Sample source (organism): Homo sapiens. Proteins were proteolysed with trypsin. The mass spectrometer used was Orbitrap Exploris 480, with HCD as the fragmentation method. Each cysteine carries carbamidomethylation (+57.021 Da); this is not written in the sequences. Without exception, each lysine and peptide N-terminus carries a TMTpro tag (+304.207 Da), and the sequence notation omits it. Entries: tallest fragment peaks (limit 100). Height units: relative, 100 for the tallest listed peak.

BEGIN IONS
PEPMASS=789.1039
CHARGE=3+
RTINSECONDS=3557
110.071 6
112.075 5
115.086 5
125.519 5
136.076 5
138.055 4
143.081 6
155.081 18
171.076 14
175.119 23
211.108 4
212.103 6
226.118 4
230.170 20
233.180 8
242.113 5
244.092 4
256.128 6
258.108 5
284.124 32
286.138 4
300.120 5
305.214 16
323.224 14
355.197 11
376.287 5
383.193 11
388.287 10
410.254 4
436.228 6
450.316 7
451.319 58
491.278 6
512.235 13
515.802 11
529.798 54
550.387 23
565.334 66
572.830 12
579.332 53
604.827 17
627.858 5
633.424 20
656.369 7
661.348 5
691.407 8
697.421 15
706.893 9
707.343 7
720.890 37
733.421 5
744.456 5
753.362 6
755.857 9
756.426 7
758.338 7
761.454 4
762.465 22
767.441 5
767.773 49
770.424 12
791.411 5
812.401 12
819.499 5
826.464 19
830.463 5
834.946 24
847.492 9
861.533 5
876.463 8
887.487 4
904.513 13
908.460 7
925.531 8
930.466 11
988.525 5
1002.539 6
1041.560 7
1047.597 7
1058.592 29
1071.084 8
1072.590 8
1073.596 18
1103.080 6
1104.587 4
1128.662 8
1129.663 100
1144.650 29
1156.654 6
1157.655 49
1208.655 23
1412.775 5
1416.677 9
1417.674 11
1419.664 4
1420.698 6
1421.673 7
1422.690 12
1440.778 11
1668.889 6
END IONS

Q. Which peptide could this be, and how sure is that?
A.
1) RTEGVGPGVPGEVEM[Oxidation]VK: near certain, 99%

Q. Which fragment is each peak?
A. [(451.32, "y1"), (550.39, "y2"), (697.42, "y3"), (826.46, "y4"), (925.53, "y5"), (1208.66, "y8"), (604.83, "y8 2+"), (691.41, "b3"), (847.49, "b5"), (904.51, "b6"), (1058.59, "b8"), (529.80, "b8 2+"), (1157.66, "b9"), (579.33, "b9 2+"), (627.86, "b10 2+"), (656.37, "b11 2+"), (1440.78, "b12"), (720.89, "b12 2+"), (770.42, "b13 2+"), (1668.89, "b14"), (834.95, "b14 2+"), (908.46, "b15 2+"), (633.42, "y3-CH4SO"), (762.47, "y4-CH4SO"), (861.53, "y5-CH4SO"), (1047.60, "y7-CH4SO"), (1144.65, "y8-CH4SO"), (572.83, "y8-CH4SO 2+"), (830.46, "b5-NH3"), (887.49, "b6-NH3"), (1041.56, "b8-NH3"), (819.50, "a5"), (1129.66, "a9"), (1412.78, "a12"), (767.77, "precursor-CH4SO 3+"), (212.10, "int. GPG"), (284.12, "int. PGE"), (286.14, "int. EGV"), (383.19, "int. VPGE"), (512.24, "int. PGEVE"), (305.21, "cleaved tag")]

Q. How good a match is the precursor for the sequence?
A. The theoretical m/z is 789.1062, which gives an error of -2.9 ppm.

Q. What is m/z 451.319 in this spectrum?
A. m/z 451.319 is identified as y1, representing the last residue (K), charge 1+.

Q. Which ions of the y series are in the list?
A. y1, y2, y3, y4, y5 and y8.

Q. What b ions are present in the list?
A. b3, b5, b6, b8, b9, b10, b11, b12, b13, b14 and b15.